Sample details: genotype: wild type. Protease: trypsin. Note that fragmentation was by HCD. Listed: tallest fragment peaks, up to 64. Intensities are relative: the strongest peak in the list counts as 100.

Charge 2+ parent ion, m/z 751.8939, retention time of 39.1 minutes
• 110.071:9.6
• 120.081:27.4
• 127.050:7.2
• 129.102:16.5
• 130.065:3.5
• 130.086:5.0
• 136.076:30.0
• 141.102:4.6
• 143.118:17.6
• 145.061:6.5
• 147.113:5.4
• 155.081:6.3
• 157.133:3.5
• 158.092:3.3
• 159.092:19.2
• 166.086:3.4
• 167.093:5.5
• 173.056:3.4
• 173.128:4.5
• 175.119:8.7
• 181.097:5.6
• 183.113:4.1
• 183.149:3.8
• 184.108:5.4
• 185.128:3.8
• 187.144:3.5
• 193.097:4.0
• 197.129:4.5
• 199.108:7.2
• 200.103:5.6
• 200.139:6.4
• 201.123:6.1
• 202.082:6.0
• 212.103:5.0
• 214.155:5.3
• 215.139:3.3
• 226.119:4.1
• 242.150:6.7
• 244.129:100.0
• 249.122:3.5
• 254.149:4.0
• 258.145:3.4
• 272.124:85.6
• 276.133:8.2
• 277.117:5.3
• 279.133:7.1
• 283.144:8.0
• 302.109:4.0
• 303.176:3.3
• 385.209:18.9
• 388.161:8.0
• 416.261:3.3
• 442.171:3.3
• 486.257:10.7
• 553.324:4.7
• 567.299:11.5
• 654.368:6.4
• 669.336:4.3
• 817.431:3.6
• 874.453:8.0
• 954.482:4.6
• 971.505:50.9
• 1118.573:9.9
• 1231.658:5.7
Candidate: (+57.02)-DVLFPGYTHLQR 80%; else D(+57.02)VLFPGYTHLQR 5%
Too few site-determining ions to place the modification firmly.
Annotation (first sequence):
a2 244.129
b2 272.124
y8 971.505
imm Y 136.076
imm F 120.081
b3 385.209
y8^2 486.257
y9 1118.573
imm H 110.071
y1 175.119
y7 874.453
internal LQ 242.150
a1 145.061
y5 654.368
internal PG 155.081
y10 1231.658
internal LQ-28 214.155
y4 553.324
y8-17 954.482
internal PGYTHL 669.336
y6 817.431
b1 173.056
y1-17 158.092
y3 416.261
y2 303.176